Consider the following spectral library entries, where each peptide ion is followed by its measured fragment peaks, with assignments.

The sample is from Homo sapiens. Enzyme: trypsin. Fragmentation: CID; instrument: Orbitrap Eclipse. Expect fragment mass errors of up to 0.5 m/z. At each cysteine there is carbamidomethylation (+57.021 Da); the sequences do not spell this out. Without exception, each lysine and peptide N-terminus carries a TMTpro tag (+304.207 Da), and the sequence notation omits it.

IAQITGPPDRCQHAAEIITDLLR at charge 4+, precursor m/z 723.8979
[401.43,110] <y3>
[418.32,108] <y11^3+ or b1>
[451.38,91]
[487.39,107]
[489.40,122] <b2>
[516.38,80] <y4>
[584.44,251]
[593.85,470] <b13^3+>
[600.55,68]
[608.20,92]
[617.54,931] <y5 or b3>
[618.49,111]
[626.41,61] <y11^2+>
[641.30,430] <b15^3+>
[661.41,113]
[663.09,84]
[669.44,67]
[675.03,58]
[678.48,60]
[683.06,64]
[684.28,999] <b16^3+>
[685.48,63]
[688.21,91] <y18^3+>
[689.72,165]
[709.17,63]
[715.09,135]
[730.64,102] <y6 or b4>
[731.56,79]
[759.86,159] <y20^3+ or b18^3+>
[764.64,86]
[790.55,112]
[802.42,69] <y21^3+>
[821.82,508] <b12^2+>
[825.90,68]
[831.71,224] <b5>
[835.73,57]
[843.69,256] <y7>
[844.64,99] <y7 M+1>
[861.64,170]
[862.58,75]
[864.77,62]
[866.04,87]
[867.45,55]
[869.59,72]
[881.18,202] <b13-18^2+>
[888.74,122] <b6>
[890.17,114] <b13^2+>
[911.96,97]
[912.90,140]
[913.79,86]
[918.85,166]
[955.19,82]
[972.76,220] <y8>
[973.76,92] <y8 M+1>
[974.79,66]
[994.86,76]
[1003.55,226]
[1031.58,102] <y18^2+>
[1032.19,121]
[1043.82,380] <y9>
[1044.76,165] <y9 M+1>
[1082.58,282]
[1114.89,156] <y10>
[1290.09,65]
Confidence: 0.99

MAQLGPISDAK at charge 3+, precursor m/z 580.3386
[183.21,58]
[280.31,41]
[369.28,46]
[374.88,47]
[403.33,127] <b5^2+>
[413.32,64]
[434.77,173]
[438.51,41]
[450.43,47]
[451.53,999] <y1>
[452.48,41] <y1 M+1>
[458.74,95]
[467.92,435] <y6^2+>
[487.55,49]
[494.42,417]
[496.42,178] <y7^2+>
[505.87,56]
[507.66,51]
[508.45,817] <b7^2+>
[514.73,96]
[520.00,34]
[522.46,480] <y2>
[523.25,39]
[525.92,89]
[529.35,48]
[538.24,67]
[539.90,393]
[541.38,37]
[542.93,188] <b8-18^2+>
[551.90,531] <b8^2+>
[552.81,126]
[562.44,204]
[563.42,59]
[564.44,40]
[568.23,47]
[571.45,35]
[600.62,64]
[609.47,253] <b9^2+>
[617.43,33]
[619.37,42]
[635.63,249]
[636.75,36]
[637.53,422] <y3>
[645.00,539] <b10^2+>
[661.61,246]
[662.38,38]
[673.69,87]
[706.57,85] <y4-18>
[724.57,539] <y4>
[725.39,52] <y4 M+1>
[747.19,40]
[748.58,316] <b4>
[755.63,56]
[782.87,36]
[789.64,172]
[790.31,325]
[791.44,241]
[792.46,332]
[793.15,155]
[804.69,44]
[805.59,725] <b5>
[806.67,49] <b5 M+1>
[871.75,89]
[1015.78,40] <b7>
Confidence: 0.99

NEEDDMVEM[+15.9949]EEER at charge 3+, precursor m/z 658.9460
[231.19,93]
[304.06,99]
[357.25,96]
[362.12,85]
[388.33,134]
[401.58,88]
[406.15,81]
[414.07,291]
[420.05,284] <y6^2+>
[448.19,164]
[450.35,78]
[455.45,165]
[469.29,367] <y7^2+>
[497.86,135]
[502.36,217]
[504.30,102]
[505.36,101]
[515.81,148]
[519.67,202]
[534.77,105] <y8^2+>
[538.62,107]
[545.16,112]
[554.44,145]
[562.20,290] <y4>
[562.92,91]
[569.23,293]
[572.49,336]
[582.48,108]
[587.20,90]
[587.95,89]
[591.73,112]
[596.42,96]
[610.00,390]
[615.18,166]
[618.71,147]
[621.64,310]
[626.82,404]
[629.48,156]
[630.13,78]
[631.43,218]
[632.06,113]
[635.24,106]
[638.33,796]
[641.11,885]
[649.97,380] <y10^2+>
[677.32,108]
[702.35,143]
[707.35,129] <b9^2+>
[709.36,604] <y5>
[736.21,84]
[745.60,156]
[754.42,87]
[764.41,105]
[776.61,139]
[795.39,90]
[820.57,329]
[836.43,115] <b11^2+>
[838.56,999] <y6>
[907.73,386] <b5>
[937.56,592] <y7>
[1038.65,634] <b6>
[1104.05,145]
[1137.91,310] <b7>
[1260.59,195]
Confidence: 0.99

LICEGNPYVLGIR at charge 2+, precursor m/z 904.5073
[390.42,170] <a1>
[418.30,386] <b1>
[419.45,126] <b1 M+1>
[531.46,362] <b2>
[532.31,103] <b2 M+1>
[682.02,70]
[691.54,102] <b3>
[692.45,83]
[747.26,69]
[799.00,76]
[800.50,91]
[817.60,165] <y7>
[818.63,258]
[820.58,236] <b4>
[821.51,245]
[834.58,107]
[839.42,195]
[848.32,80]
[855.04,120]
[855.96,124]
[856.99,72]
[869.39,124]
[873.02,112]
[877.67,69] <b5>
[886.44,93]
[887.33,70]
[889.04,70]
[890.52,82]
[971.07,103]
[981.64,110]
[988.75,231] <y9>
[989.66,299]
[991.70,241] <b6>
[992.72,319]
[1089.96,78]
[1091.86,99]
[1110.48,69]
[1117.79,141] <y10>
[1118.81,170]
[1252.12,111]
[1252.82,115]
[1260.79,74] <y11-17>
[1277.90,294] <y11>
[1278.92,646]
[1279.93,147]
[1334.93,123]
[1350.96,86] <b9>
[1351.98,154]
[1391.03,218] <y12>
[1391.96,999]
[1465.01,97]
[1505.06,160]
[1578.11,72]
[1580.01,234]
[1631.11,80]
[1635.09,73]
[1648.15,483]
[1649.17,898]
[1650.22,345]
[1651.14,205]
[1652.12,397]
[1653.17,341]
[1654.17,536]
[1655.17,449]
Confidence: 0.99

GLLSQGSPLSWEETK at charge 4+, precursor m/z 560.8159
[276.82,107] <y2^2+>
[294.87,90] <b3^2+>
[329.29,61]
[332.27,67]
[338.36,146] <b4^2+>
[341.45,62]
[393.43,139]
[402.46,108]
[405.75,37]
[426.16,75]
[431.00,271] <b6^2+>
[451.44,553] <y1>
[452.43,82] <y1 M+1>
[460.44,119]
[465.30,49]
[468.19,47]
[474.41,395] <b7^2+>
[475.49,171]
[476.73,37]
[495.12,47]
[510.93,93]
[514.95,83]
[516.80,107]
[520.82,78]
[522.95,41] <b8^2+>
[533.59,58]
[539.99,96]
[543.41,43]
[545.88,187]
[547.60,217]
[552.18,999]
[553.48,53]
[579.60,87] <b9^2+>
[580.50,62]
[582.35,44]
[588.56,369] <b3>
[589.48,93] <b3 M+1>
[591.51,86]
[597.55,147]
[613.82,67]
[623.19,64]
[638.64,337] <y8-18^2+>
[647.66,349] <y8^2+>
[675.55,111] <b4>
[681.71,178]
[682.57,72]
[691.11,122] <y9^2+>
[698.18,53]
[707.16,107] <b11-18^2+>
[710.70,362]
[716.16,46] <b11^2+>
[719.71,390] <y10^2+>
[742.52,41]
[771.79,90]
[775.14,41]
[780.52,73] <b12^2+>
[781.25,59]
[783.69,48] <y11^2+>
[818.32,46]
[836.21,44]
[843.61,42] <b6-17>
[844.90,50]
[845.54,39]
[947.69,57] <b7>
Confidence: 0.99

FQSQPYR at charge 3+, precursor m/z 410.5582
[136.16,16] <imm(Y)>
[146.08,15]
[174.11,54]
[175.17,68] <y1>
[195.71,150]
[202.03,22]
[209.69,109]
[240.13,59]
[259.69,140]
[261.21,37]
[273.06,29]
[273.74,673]
[278.78,44]
[282.21,132] <y4^2+>
[305.27,173]
[315.31,13]
[328.61,14]
[329.25,80]
[333.94,51]
[338.12,735] <y2>
[339.24,13]
[342.76,226]
[344.94,13]
[346.40,20]
[347.25,35]
[375.70,20]
[384.27,42]
[388.37,23]
[389.71,241] <y6^2+>
[390.44,69]
[392.83,26]
[395.57,82]
[398.11,681] <b4^2+>
[399.13,163]
[401.54,223]
[417.33,34] <y3-18>
[418.41,999]
[419.15,25]
[435.44,249] <y3>
[438.21,87] <b5-18^2+ or b5-17^2+>
[446.80,287] <b5^2+>
[451.43,25]
[458.31,22]
[514.57,13]
[519.92,22]
[528.33,26] <b6^2+>
[545.44,23]
[546.47,323]
[556.38,572]
[557.13,46]
[562.56,14]
[656.38,22]
[657.46,15]
[666.47,25]
[667.38,79] <b3>
[674.57,74]
[684.41,748]
[685.24,50]
[689.57,16]
[691.59,101]
[778.44,62] <y6>
[795.53,76] <b4>
[812.74,15]
[892.72,23] <b5>
Confidence: 0.95